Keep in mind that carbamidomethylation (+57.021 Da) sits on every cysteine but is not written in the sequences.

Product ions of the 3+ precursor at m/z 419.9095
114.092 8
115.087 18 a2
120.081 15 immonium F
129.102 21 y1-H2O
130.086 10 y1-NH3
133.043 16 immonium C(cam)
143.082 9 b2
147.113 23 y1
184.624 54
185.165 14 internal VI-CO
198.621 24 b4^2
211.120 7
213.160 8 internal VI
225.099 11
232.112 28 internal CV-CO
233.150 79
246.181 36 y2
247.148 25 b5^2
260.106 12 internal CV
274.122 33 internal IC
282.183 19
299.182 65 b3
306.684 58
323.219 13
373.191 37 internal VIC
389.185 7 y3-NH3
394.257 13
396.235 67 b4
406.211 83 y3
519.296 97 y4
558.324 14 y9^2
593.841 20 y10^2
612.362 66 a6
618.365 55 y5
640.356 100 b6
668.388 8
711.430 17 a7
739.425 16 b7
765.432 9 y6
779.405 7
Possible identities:
* AARPPFVICVK: confident
Modified residues: only the fixed ones
Chemical formula: C58H96N16O13S
Theoretical neutral mass: 1256.7063 Da
Error: +0.3 ppm
Intensity explained: 77%
Neutral mass: 1256.707 Da

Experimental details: Ions fragmented via HCD. No biological sample was used; the peptides were synthesised.